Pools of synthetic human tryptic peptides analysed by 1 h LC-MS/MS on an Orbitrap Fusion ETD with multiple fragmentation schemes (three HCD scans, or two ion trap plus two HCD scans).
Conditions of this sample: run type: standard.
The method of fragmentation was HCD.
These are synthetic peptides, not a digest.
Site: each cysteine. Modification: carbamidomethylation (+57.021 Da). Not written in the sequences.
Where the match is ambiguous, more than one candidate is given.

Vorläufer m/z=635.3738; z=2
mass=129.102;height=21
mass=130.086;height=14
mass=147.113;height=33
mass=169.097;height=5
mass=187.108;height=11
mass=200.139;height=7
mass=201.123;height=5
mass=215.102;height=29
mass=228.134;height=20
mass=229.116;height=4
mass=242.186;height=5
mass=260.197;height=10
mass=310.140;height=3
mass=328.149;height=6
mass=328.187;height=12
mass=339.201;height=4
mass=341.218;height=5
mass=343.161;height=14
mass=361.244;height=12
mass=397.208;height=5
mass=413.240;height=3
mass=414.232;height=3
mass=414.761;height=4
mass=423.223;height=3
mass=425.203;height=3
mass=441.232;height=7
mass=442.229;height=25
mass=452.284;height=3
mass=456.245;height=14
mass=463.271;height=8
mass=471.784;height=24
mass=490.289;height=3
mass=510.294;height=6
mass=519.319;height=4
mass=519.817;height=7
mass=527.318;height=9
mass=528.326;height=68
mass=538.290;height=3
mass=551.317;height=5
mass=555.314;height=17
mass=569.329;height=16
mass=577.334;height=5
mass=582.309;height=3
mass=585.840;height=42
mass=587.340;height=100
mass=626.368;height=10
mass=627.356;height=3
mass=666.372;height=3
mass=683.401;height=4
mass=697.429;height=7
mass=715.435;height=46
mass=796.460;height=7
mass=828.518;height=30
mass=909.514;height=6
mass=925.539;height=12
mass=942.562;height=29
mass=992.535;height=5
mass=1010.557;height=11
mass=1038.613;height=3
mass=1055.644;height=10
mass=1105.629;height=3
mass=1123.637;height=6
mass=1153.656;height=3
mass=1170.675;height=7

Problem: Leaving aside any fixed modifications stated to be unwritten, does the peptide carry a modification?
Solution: No modifications to list.

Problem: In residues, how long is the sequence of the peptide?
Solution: Peptide length = 11 residues.

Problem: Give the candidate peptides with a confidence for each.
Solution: VDLNLKPETIK - 0.99

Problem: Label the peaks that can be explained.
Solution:
147.113	y1
260.197	y2
361.244	y3
490.289	y4
587.340	y5
715.435	y6
828.518	y7
414.761	y7++
942.562	y8
471.784	y8++
1055.644	y9
528.326	y9++
1170.675	y10
585.840	y10++
215.102	b2
328.187	b3
442.229	b4
555.314	b5
1010.557	b9
1123.637	b10
129.102	y1-H2O
130.086	y1-NH3
242.186	y2-H2O
569.329	y5-H2O
697.429	y6-H2O
925.539	y8-NH3
463.271	y8-NH3++
1038.613	y9-NH3
519.319	y9-H2O++
519.817	y9-NH3++
1153.656	y10-NH3
425.203	b4-NH3
538.290	b5-NH3
992.535	b9-H2O
1105.629	b10-H2O
187.108	a2
414.232	a4
527.318	a5
626.368	prec-H2O++
200.139	internal LN-CO
201.123	internal DL-CO
228.134	internal LN
229.116	internal DL
310.140	internal PET-H2O
328.149	internal PET
341.218	internal LNL
343.161	internal DLN
441.232	internal PETI
456.245	internal DLNL

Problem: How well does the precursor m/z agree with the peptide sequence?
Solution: The calculated m/z comes out at 635.3743, for an error of -0.8 ppm.

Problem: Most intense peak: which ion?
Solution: m/z 587.340 = y5; the last 5 residues (PETIK), charge 1+.